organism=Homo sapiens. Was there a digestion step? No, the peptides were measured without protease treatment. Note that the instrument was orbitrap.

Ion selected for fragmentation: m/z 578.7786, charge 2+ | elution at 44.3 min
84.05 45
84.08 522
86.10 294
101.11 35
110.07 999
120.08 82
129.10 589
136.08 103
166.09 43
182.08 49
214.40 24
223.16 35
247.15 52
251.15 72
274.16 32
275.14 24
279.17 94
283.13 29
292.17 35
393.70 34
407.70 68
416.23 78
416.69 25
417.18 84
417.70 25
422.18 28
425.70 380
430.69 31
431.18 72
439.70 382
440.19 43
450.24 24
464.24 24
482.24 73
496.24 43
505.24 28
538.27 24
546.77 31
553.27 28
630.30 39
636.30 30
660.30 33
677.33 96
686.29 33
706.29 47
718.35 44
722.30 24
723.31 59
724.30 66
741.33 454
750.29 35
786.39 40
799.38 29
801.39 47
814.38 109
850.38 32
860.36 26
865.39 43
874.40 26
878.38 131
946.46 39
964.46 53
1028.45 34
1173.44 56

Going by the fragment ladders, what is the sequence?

Precursor: m/z 578.7786; charge: 2+; neutral mass: 1155.543 Da.

y-ion ladder, read starting at the C-terminus, from H2O plus a proton (19.018):
y1 166.09: +147.07 = F
y2 279.17: +113.08 = L/I
y3 416.23: +137.06 = H
y? 718.35: +302.12 = a gap that this step does not resolve
y? 865.39: +147.04 = M(+15.99)
y? 1028.45: +163.06 = Y
MH+ minus the last y ion: 128.10 = K

b ladder, read from the N-terminal end, beginning with a proton (1.007):
b2 292.17: +291.16 = perhaps K + Y (order unknown)
b? 741.33: +449.16 = a gap that this step does not resolve
b? 878.38: +137.05 = H
Subtracting water and the last b ion from MH+: 260.16 = perhaps F + L/I (order unknown)

Sequence with mass gaps: KYM[Oxidation][302.12 Da]HLF. Read L as L or I.

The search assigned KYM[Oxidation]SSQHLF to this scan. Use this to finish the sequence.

302.12 = SSQ (calculated 302.123)
The whole peptide comes to 1155.538 Da, against 1155.543 measured.

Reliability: almost certain
Ions assigned: 166.09 (y1), 279.17 (y2), 416.23 (y3), 718.35 (y6), 865.39 (y7), 1028.45 (y8), 292.17 (b2), 741.33 (b6), 878.38 (b7), 439.70 (b7^2), 496.24 (b8^2), 801.39 (y7-CH4SO), 964.46 (y8-CH4SO), 274.16 (b2-H2O), 275.14 (b2-NH3), 422.18 (b3-NH3), 677.33 (b6-CH4SO), 723.31 (b6-H2O), 724.30 (b6-NH3), 814.38 (b7-CH4SO), 430.69 (b7-H2O^2), 431.18 (b7-NH3^2), 101.11 (a1), 223.16 (HL-CO internal), 251.15 (HL internal), 440.19 (SSQH internal), 84.05 (Q-NH3 immonium), 84.08 (K-NH3 immonium), 86.10 (L/I immonium), 110.07 (H immonium), 120.08 (F immonium), 136.08 (Y immonium)